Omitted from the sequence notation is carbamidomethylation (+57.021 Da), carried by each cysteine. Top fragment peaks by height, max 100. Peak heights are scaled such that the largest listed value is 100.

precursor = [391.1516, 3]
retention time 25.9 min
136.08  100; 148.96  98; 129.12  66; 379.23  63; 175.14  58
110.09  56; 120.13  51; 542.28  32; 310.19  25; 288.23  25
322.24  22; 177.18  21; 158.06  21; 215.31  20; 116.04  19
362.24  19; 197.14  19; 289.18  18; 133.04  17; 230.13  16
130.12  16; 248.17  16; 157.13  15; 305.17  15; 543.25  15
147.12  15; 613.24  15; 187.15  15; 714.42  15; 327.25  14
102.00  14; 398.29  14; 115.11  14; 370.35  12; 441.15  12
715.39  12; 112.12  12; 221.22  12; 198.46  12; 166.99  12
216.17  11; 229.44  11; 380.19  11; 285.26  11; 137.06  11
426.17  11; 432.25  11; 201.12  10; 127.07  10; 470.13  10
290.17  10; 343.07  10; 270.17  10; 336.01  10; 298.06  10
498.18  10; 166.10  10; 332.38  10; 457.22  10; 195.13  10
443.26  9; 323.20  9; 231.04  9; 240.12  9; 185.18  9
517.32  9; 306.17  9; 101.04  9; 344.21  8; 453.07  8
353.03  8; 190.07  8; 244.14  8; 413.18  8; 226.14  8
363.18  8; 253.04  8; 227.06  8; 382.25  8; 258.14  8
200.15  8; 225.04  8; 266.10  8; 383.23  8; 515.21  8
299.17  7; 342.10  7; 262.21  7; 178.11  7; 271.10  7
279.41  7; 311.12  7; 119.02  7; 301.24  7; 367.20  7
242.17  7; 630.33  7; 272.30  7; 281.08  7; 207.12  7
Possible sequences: {"CCHGDYGFR": "very high, 99%"}
Formula: C48H66N16O15S2
Calculated mass: 1170.4335 Da
Backbone bonds with an ion: 6 of 8
Taxon: Mus musculus
Fragment ions: H immonium (110.09), F immonium (120.13), a(1) (133.04), Y immonium (136.08), y(1) (175.14), b(4)(2+) (258.14), y(2) (322.24), y(3) (379.23), y(3) isotope (380.19), b(4) (515.21), y(4) (542.28), y(4) isotope (543.25), b(5) (630.33), y(6) (714.42)

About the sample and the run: The sample was prepared from Mus musculus. The proteins were cleaved with trypsin. Fragment tolerance: 0.5 m/z.